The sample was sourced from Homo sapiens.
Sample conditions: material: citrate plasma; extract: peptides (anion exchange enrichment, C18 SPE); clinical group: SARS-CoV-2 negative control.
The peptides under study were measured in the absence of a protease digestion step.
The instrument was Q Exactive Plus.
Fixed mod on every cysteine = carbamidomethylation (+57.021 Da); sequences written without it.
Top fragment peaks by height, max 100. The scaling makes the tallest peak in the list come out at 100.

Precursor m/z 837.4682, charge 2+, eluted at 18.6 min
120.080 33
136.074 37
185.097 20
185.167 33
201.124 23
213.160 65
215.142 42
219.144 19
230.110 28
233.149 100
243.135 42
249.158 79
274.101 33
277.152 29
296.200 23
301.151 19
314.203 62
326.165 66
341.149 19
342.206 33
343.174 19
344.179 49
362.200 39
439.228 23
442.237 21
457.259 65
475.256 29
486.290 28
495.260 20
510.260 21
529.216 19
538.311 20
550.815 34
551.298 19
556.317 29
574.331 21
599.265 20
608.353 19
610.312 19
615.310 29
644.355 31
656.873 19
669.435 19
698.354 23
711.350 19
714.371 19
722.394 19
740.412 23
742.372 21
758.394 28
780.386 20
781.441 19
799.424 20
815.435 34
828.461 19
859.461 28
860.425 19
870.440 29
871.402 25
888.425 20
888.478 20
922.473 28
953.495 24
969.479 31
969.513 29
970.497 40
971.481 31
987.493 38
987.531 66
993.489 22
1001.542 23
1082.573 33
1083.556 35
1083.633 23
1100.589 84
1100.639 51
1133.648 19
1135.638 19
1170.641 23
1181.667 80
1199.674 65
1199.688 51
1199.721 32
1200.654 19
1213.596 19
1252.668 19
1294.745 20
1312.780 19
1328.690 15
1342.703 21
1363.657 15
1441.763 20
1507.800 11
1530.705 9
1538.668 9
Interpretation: VITATSANTQLVLETL [99%]
Precursor mass error: -1.7 ppm | Matched intensity: 38% | Bonds covered: 10 of 15 | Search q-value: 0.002 | Observed mass: 1672.922 Da | Residues whose order the peaks leave open: V1-I2, A4-T5, S6-A7, L13-E14, T15-L16
Labelled peaks:
| m/z | ion |
|---|---|
| 233.149 | y2 |
| 574.331 | y5 |
| 213.160 | b2 |
| 314.203 | b3 |
| 486.290 | b5 |
| 644.355 | b7 |
| 758.394 | b8 |
| 859.461 | b9 |
| 987.493 | b10 |
| 1100.589 | b11 |
| 1199.674 | b12 |
| 1441.763 | b14 |
| 215.142 | y2-H2O |
| 344.179 | y3-H2O |
| 457.259 | y4-H2O |
| 1170.641 | y11-H2O |
| 1342.703 | y13-H2O |
| 296.200 | b3-H2O |
| 969.513 | b10-H2O |
| 970.497 | b10-NH3 |
| 1082.573 | b11-H2O |
| 1083.556 | b11-NH3 |
| 1181.667 | b12-H2O |
| 1294.745 | b13-H2O |
| 185.167 | a2 |
| 828.461 | precursor-H2O++ |